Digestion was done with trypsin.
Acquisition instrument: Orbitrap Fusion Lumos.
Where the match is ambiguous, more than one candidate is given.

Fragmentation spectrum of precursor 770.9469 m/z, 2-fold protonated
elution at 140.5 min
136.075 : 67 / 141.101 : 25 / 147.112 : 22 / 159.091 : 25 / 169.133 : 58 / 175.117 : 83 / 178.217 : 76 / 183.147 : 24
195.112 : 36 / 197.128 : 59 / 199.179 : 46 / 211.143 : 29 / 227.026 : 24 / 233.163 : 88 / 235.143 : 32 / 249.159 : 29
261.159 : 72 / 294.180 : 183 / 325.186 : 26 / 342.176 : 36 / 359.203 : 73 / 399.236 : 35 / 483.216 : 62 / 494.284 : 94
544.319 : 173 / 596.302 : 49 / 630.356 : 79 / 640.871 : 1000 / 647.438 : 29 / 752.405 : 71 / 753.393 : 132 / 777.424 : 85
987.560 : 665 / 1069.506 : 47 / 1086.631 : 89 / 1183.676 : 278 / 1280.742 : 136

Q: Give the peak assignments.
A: y1+ = 175.117, y3+ = 359.203, y6+ = 630.356, y7+ = 777.424, y9+ = 987.560, y9++ = 494.284, y10+ = 1086.631, y11+ = 1183.676, y12+ = 1280.742, y12++ = 640.871, b2+ = 261.159, y3-NH3+ = 342.176, a2+ = 233.163, PV-CO internal = 169.133, PL-CO internal = 183.147, PP internal = 195.112, PV internal = 197.128, PL internal = 211.143, PPV internal = 294.180

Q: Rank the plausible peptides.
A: LFPPVPLFTAVPSR
Match probability: 99%